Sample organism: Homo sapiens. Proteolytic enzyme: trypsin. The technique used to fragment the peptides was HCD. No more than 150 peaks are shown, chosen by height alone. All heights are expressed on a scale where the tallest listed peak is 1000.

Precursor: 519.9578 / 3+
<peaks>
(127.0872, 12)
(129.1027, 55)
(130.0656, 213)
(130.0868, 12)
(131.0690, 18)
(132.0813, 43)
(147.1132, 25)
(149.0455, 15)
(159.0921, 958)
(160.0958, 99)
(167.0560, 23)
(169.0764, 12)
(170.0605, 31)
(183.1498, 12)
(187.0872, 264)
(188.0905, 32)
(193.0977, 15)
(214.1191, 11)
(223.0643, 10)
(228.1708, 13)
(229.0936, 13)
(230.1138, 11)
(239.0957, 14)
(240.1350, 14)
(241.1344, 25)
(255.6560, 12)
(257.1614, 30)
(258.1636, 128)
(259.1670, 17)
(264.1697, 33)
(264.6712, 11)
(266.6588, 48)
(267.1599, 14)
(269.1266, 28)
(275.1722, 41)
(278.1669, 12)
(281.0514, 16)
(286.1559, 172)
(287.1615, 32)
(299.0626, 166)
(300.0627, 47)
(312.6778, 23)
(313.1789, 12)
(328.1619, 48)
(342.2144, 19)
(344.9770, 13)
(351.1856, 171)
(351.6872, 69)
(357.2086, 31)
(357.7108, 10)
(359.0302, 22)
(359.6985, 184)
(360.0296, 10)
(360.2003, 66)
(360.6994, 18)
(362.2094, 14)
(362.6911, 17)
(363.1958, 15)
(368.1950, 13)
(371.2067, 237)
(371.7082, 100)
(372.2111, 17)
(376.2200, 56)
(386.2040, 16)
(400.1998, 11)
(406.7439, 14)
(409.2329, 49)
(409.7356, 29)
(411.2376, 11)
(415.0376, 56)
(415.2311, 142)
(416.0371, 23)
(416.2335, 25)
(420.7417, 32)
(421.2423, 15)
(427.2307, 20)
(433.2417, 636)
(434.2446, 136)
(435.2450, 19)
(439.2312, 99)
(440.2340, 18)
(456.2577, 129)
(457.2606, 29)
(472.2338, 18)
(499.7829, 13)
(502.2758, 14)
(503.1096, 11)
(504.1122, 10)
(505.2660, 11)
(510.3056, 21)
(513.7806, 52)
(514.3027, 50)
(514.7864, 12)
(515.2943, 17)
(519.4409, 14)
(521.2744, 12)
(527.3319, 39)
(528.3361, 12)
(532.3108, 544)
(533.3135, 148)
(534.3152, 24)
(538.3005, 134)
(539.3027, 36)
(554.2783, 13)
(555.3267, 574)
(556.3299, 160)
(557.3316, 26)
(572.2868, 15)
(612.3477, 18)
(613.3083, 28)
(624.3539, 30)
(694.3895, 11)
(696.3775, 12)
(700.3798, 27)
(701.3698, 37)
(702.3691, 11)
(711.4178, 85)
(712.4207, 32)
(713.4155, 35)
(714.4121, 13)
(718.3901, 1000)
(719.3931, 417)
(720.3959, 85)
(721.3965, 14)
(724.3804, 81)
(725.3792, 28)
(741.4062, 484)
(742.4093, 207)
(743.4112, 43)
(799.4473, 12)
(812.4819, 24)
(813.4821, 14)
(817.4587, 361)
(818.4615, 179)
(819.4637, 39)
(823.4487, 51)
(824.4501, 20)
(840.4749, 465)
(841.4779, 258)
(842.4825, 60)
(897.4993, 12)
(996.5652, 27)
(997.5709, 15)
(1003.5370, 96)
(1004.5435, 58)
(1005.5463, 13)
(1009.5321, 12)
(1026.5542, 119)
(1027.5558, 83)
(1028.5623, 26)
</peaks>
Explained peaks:
m/z 718.3901: y6
m/z 159.0921: immonium W
m/z 433.2417: y4
m/z 555.3267: b5
m/z 532.3108: y5
m/z 741.4062: b6
m/z 840.4749: b7
m/z 719.3931: y6 M+1
m/z 817.4587: y7
m/z 841.4779: b7 M+1
m/z 371.2067: b6++
m/z 742.4093: b6 M+1
m/z 359.6985: y6++
m/z 818.4615: y7 M+1
m/z 286.1559: int VW
m/z 351.1856: y6-NH3++
m/z 556.3299: b5 M+1
m/z 533.3135: y5 M+1
m/z 415.2311: y4-H2O
m/z 434.2446: y4 M+1
m/z 538.3005: b5-NH3
m/z 456.2577: b4
m/z 1026.5542: b8
m/z 371.7082: b6++ M+1
m/z 160.0958: immonium W M+1
m/z 439.2312: b4-NH3
m/z 1003.5370: y8
m/z 720.3959: y6 M+2
m/z 1027.5558: b8 M+1
m/z 724.3804: b6-NH3
m/z 351.6872: y6-NH3++ M+1
m/z 360.2003: y6++ M+1
m/z 842.4825: b7 M+2
m/z 1004.5435: y8 M+1
m/z 376.2200: y3
m/z 129.1027: y1-H2O
m/z 513.7806: b8++
m/z 823.4487: b7-NH3
m/z 514.3027: y5-H2O
m/z 409.2329: y7++
m/z 266.6588: y5++
m/z 328.1619: int VNN
m/z 743.4112: b6 M+2
m/z 275.1722: y2
m/z 819.4637: y7 M+2
m/z 527.3319: a5
m/z 701.3698: y6-NH3
m/z 539.3027: b5-NH3 M+1
m/z 713.4155: a6
m/z 420.7417: b7++
m/z 287.1615: int VW M+1
m/z 257.1614: y2-H2O
m/z 409.7356: y7++ M+1
m/z 457.2606: b4 M+1
m/z 725.3792: b6-NH3 M+1
m/z 700.3798: y6-H2O
m/z 1028.5623: b8 M+2
m/z 557.3316: b5 M+2
m/z 416.2335: y4-H2O M+1
m/z 147.1132: y1
m/z 812.4819: a7
m/z 534.3152: y5 M+2
m/z 427.2307: int VNNV
m/z 824.4501: b7-NH3 M+1
m/z 342.2144: b3
m/z 435.2450: y4 M+2
m/z 472.2338: int WVW
m/z 440.2340: b4-NH3 M+1
m/z 360.6994: y6++ M+2
m/z 372.2111: b6++ M+2
m/z 362.6911: b6-NH3++
m/z 386.2040: int VGTQ
m/z 421.2423: b7++ M+1
m/z 363.1958: b6-NH3++ M+1
m/z 267.1599: y5++ M+1
m/z 502.2758: y8++
m/z 721.3965: y6 M+3
m/z 813.4821: a7 M+1
m/z 1005.5463: y8 M+2
m/z 714.4121: a6 M+1
m/z 228.1708: b2
m/z 229.0936: int NN
m/z 278.1669: b5++
m/z 799.4473: y7-H2O
m/z 130.0868: y1-NH3
m/z 528.3361: a5 M+1
m/z 1009.5321: b8-NH3
m/z 230.1138: int TQ
m/z 702.3691: y6-NH3 M+1
m/z 214.1191: int VN
m/z 505.2660: b8-NH3++
m/z 400.1998: int NVW
Call: KVNNVWVWVGTQK
Estimated confidence: 99%
Mass error: +3.3 ppm
Bond coverage: 11 of 12
Protein: E-selectin (SELE, P16581)
Neutral mass: 1556.852 Da
Order not shown by the fragments: K1-V2